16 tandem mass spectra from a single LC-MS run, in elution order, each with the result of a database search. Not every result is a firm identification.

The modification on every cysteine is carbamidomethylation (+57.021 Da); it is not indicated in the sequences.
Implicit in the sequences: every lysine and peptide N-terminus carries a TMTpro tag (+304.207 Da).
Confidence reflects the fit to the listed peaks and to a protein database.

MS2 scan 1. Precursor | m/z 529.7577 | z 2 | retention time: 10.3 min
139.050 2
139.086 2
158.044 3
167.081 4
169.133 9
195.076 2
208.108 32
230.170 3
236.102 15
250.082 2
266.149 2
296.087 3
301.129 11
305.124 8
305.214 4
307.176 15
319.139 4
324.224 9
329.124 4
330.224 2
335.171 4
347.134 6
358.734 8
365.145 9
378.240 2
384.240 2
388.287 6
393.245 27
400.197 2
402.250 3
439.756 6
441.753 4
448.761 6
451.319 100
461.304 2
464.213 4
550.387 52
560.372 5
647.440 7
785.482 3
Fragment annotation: no ion series assigned
Candidate: no peptide assigned
Observed mass: 1057.501 Da

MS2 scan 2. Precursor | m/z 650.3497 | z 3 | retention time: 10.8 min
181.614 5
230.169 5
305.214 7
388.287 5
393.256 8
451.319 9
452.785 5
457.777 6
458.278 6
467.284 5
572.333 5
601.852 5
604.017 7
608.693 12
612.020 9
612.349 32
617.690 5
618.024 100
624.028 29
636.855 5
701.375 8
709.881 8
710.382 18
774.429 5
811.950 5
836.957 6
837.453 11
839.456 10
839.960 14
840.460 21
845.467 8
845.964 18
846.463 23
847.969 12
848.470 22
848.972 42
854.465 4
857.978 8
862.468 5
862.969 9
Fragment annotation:
451.32,y1 +K
393.26,b4-H3PO4²⁺
457.78,b5-H3PO4²⁺
617.69,parent-H3PO4³⁺
305.21,tag ion
458.28,b5-H3PO4²⁺ isotope
Candidate: RRVS[Phospho]EVEEEK
Match confidence: fairly confident
Monoisotopic mass: 1948.0276 Da; Observed mass: 1948.027 Da

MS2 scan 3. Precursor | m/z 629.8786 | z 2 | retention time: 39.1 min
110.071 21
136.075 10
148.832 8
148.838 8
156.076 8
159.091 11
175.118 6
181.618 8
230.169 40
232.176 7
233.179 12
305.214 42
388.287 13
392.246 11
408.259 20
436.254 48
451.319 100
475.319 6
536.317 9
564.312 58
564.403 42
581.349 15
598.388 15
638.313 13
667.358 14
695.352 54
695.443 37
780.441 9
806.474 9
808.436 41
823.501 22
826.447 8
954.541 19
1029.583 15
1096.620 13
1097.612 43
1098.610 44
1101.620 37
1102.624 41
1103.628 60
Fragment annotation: no ion series assigned
Candidate: not identified
Observed mass: 1257.743 Da

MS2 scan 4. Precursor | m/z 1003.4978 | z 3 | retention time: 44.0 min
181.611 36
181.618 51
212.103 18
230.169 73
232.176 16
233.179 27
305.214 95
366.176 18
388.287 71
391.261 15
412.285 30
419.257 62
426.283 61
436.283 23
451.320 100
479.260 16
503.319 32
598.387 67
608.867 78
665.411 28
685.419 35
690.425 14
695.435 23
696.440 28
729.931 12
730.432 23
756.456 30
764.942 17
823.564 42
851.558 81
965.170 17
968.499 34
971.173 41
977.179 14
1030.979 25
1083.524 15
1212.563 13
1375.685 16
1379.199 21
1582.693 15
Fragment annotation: no ion series assigned
Candidate: unidentified
Observed mass: 3007.472 Da

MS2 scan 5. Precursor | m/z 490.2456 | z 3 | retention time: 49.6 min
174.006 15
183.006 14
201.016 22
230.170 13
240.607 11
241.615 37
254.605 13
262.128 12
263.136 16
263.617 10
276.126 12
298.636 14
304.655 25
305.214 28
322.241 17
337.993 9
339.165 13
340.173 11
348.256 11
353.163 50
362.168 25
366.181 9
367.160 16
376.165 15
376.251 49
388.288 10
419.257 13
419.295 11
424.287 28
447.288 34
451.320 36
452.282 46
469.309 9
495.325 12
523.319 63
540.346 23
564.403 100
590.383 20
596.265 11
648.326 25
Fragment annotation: no ion series assigned
Candidate: unassigned
Observed mass: 1467.715 Da

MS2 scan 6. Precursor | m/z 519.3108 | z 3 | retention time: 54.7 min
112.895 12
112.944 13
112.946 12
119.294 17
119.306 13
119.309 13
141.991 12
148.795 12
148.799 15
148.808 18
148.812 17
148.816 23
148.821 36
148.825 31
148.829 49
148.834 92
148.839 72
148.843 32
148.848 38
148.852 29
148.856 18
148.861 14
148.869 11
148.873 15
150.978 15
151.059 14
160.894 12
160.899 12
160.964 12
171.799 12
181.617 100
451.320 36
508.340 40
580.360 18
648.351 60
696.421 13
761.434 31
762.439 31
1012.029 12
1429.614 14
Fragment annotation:
451.32,y1 +K
508.34,y2 +G
696.42,y4 +ST
648.35,b3 +LDD
761.43,b4 +L
Candidate: LDDLVSTGK
Match confidence: fairly confident
Monoisotopic mass: 1554.9114 Da; Observed mass: 1554.911 Da

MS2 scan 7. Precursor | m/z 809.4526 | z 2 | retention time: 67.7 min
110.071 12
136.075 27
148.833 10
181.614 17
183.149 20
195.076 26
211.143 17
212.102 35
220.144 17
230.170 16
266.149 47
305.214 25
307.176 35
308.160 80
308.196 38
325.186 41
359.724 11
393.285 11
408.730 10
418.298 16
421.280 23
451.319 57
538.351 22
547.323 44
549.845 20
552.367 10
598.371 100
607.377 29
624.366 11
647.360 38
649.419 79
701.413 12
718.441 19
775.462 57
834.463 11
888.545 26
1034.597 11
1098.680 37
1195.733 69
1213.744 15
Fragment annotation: no ion series assigned
Candidate: no confident match
Observed mass: 1616.891 Da

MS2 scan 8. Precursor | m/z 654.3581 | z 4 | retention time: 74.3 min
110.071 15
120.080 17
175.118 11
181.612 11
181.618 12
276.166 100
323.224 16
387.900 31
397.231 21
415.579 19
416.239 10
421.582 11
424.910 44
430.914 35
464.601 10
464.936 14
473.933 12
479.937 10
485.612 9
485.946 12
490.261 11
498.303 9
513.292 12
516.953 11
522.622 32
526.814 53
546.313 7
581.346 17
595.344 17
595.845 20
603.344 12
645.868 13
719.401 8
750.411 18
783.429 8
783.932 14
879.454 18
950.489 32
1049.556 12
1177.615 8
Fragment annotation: no ion series assigned
Candidate: unknown
Observed mass: 2613.403 Da

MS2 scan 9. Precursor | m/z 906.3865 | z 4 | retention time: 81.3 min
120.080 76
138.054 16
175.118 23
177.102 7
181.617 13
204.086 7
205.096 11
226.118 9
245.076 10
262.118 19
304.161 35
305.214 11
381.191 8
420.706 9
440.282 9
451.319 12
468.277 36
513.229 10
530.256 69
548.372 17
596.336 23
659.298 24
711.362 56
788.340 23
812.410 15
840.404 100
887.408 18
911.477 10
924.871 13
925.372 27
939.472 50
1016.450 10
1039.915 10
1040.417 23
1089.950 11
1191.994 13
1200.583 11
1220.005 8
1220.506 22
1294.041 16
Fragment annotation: no ion series assigned
Candidate: not identified
Observed mass: 3621.517 Da

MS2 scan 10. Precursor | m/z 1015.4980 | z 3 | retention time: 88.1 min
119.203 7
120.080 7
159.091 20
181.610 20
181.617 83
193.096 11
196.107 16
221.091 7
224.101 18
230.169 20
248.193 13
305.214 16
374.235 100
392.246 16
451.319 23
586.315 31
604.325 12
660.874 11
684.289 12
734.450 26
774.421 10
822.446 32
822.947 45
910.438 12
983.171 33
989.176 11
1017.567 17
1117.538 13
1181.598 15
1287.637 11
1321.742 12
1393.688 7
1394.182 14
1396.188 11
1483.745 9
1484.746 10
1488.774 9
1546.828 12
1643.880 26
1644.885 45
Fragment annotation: no ion series assigned
Candidate: unknown
Observed mass: 3043.472 Da

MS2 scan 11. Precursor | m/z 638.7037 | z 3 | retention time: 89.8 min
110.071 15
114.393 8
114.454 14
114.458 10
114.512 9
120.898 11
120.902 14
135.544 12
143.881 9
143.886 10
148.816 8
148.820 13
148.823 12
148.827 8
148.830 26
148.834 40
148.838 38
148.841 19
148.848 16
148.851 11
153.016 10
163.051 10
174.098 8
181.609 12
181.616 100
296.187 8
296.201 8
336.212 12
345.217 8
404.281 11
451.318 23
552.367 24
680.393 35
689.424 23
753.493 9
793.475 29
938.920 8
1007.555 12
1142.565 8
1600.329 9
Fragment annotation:
451.32,y1 +K
552.37,y2 +T
689.42,y3 +H
345.22,y3²⁺
404.28,b1 +V
680.39,b3 +FE
793.48,b4 +L
336.21,y3-H2O²⁺
1007.56,b6-H2O
110.07,imm. H
Candidate: VFELMTSLHTK
Match confidence: fairly confident
Monoisotopic mass: 1913.0942 Da; Observed mass: 1913.089 Da

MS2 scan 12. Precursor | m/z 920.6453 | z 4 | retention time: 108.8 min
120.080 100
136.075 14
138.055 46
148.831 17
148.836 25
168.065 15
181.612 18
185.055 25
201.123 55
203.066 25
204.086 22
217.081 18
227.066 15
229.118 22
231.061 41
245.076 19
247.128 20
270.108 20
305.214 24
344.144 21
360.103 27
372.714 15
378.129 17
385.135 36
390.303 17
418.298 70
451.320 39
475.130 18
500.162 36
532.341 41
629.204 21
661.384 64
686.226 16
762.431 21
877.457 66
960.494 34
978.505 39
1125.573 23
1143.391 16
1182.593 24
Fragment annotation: no ion series assigned
Candidate: none found
Observed mass: 3678.552 Da

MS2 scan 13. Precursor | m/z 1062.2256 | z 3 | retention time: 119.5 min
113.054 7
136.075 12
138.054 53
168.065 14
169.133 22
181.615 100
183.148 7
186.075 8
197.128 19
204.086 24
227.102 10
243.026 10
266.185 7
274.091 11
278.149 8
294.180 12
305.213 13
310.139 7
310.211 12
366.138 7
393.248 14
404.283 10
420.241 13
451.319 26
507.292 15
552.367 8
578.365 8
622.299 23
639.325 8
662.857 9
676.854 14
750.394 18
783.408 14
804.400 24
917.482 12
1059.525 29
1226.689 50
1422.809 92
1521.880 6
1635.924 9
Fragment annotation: no ion series assigned
Candidate: not identified
Observed mass: 3183.655 Da

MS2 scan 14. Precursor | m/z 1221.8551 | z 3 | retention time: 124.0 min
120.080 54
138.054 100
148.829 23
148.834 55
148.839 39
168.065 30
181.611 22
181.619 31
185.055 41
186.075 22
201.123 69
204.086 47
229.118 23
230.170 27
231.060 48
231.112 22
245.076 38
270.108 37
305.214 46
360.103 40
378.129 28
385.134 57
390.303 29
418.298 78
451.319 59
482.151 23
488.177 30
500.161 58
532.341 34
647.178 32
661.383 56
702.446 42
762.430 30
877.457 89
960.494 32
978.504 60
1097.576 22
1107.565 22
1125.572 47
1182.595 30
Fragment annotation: no ion series assigned
Candidate: unassigned
Observed mass: 3662.543 Da

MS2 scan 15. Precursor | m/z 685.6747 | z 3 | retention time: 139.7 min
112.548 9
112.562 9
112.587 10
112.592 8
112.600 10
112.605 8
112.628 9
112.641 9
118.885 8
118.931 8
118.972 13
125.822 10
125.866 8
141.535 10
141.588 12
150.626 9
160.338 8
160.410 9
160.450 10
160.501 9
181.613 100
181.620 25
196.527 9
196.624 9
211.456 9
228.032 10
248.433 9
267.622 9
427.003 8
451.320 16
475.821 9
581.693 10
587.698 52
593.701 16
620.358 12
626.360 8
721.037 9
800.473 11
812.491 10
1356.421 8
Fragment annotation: no ion series assigned
Candidate: no confident match
Observed mass: 2054.002 Da

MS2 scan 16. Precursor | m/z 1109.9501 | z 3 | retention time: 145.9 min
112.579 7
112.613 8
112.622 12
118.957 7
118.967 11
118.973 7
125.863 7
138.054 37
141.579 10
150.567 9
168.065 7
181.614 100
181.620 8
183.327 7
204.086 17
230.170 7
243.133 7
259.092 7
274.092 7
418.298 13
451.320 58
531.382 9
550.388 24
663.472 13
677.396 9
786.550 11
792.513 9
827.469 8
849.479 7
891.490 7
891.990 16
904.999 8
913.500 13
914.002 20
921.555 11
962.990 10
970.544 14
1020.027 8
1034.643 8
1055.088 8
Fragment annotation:
451.32,y1 +K
550.39,y2 +V
663.47,y3 +L
792.51,y4 +E
921.56,y5 +E
1034.64,y6 +I
418.30,b1 +L
531.38,b2 +L
786.55,b4 +VR
913.50,b15-H3PO4²⁺
914.00,b15-H3PO4²⁺ isotope
Candidate: LLVRPTSSET[Phospho]PSAAELVSAIEELVK
Match confidence: doubtful
Other candidates: LLVRPTSSETPS[Phospho]AAELVSAIEELVK (doubtful); LLVRPTSS[Phospho]ETPSAAELVSAIEELVK (doubtful); LLVRPTS[Phospho]SETPSAAELVSAIEELVK (doubtful)
Observed mass: 3326.828 Da

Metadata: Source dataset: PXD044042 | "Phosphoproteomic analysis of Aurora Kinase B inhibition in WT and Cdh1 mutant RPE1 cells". The biological source of the sample is Homo sapiens. The study asks how inhibition of Aurora kinase B with barasertib changes protein phosphorylation in wild-type and Cdh1 mutant RPE1 cells. Conditions were multiplexed with TMT16 labelling, and phosphopeptides were enriched and analysed; both runs hold the pooled labelled mix. Recorded for this sample: strain: RPE1; material: cells; tmt mix: wild type and Cdh1 mutant, barasertib and untreated. Proteins were subjected to digestion with trypsin. Acquisition details: instrument Orbitrap Eclipse, fragmentation HCD.